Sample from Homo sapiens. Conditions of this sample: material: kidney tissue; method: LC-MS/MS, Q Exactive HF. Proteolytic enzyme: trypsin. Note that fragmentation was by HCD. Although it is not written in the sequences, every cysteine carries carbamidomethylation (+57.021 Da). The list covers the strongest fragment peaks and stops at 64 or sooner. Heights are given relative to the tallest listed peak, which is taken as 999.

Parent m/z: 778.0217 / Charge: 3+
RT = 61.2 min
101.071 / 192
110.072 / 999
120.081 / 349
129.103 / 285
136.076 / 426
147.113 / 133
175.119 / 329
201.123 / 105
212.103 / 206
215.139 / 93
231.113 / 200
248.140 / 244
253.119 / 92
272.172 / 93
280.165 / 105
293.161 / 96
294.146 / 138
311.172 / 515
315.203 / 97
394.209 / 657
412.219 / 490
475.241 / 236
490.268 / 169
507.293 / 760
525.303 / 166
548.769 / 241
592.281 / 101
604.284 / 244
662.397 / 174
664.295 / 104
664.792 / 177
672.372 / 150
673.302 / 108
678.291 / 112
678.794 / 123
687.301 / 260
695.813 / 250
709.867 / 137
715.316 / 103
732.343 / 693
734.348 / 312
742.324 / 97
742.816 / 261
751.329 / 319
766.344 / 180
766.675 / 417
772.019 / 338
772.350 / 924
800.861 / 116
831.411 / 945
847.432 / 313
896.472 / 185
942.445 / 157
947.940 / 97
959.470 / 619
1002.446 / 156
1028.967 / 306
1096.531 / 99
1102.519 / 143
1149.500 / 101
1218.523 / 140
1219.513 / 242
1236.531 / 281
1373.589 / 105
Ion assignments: a1+ (101.071) | Imm-H (110.072) | Imm-F (120.081) | Imm-Y (136.076) | y1+ (175.119) | a2+ (248.140) | y3+ (475.241) | y8++ (548.769) | y9++ (592.281) | y4+ (604.284) | b10-H2O++ (678.291) | b10-H2O++ 13C (678.794) | b10++ (687.301) | y5-NH3+ (715.316) | y5+ (732.343) | b11-H2O++ (742.324) | b11-NH3++ (742.816) | b11++ (751.329) | p-H2O+++ (772.019) | p-NH3+++ (772.350) | b12++ (800.861) | y6+ (831.411) | y7-NH3+ (942.445) | y7+ (959.470) | y15++ (1028.967) | y8+ (1096.531) | b8+ (1149.500) | b9-H2O+ (1218.523) | b9-NH3+ (1219.513) | b9+ (1236.531) | b10+ (1373.589)
Candidates, best first:
1) QFYYRDEFSHQVQEWNR 99%
PTMs: none | Formula: C106H142N30O31 | Error: -1.1 ppm | Bond coverage: 9 of 16 | Protein: Transcription elongation factor SPT6 (SUPT6H, Q7KZ85) | Residues: 691-707 | Organism: Homo sapiens | Neutral mass: 2331.043 Da